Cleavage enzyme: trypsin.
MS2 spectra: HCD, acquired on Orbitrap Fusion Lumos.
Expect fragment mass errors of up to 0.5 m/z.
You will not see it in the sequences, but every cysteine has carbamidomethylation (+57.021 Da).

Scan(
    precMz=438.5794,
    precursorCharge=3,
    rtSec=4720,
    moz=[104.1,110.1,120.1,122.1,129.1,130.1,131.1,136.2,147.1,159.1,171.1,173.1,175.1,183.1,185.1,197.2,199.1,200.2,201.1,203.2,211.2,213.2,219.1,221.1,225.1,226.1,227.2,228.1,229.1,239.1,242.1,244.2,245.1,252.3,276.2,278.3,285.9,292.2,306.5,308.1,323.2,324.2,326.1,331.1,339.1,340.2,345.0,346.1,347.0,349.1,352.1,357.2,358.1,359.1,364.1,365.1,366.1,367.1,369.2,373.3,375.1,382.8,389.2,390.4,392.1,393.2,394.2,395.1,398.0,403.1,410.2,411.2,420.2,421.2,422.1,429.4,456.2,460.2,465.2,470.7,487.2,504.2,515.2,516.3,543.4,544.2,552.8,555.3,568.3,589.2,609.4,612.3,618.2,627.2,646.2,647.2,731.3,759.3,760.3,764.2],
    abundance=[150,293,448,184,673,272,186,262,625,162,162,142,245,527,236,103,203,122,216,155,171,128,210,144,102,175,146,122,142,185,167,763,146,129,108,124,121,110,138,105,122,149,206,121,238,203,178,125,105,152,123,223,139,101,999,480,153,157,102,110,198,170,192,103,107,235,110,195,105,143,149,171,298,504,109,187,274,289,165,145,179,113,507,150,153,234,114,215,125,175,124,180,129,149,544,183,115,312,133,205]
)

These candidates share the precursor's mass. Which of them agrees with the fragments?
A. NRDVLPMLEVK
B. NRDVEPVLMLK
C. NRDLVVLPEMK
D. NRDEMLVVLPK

Answer: D
Looking at matched b and y ions, we get 7 for A, 7 for B, 8 for C and 14 for D.

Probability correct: 99%
Explained peaks:
mz,ion
147.1,y1
244.2,y2
357.2,y3
456.2,y4
555.3,y5
278.3,y5++
515.2,b4
646.2,b5
759.3,b6
129.1,y1-H2O
226.1,y2-H2O
516.3,b4 isotope
647.2,b5 isotope
760.3,b6 isotope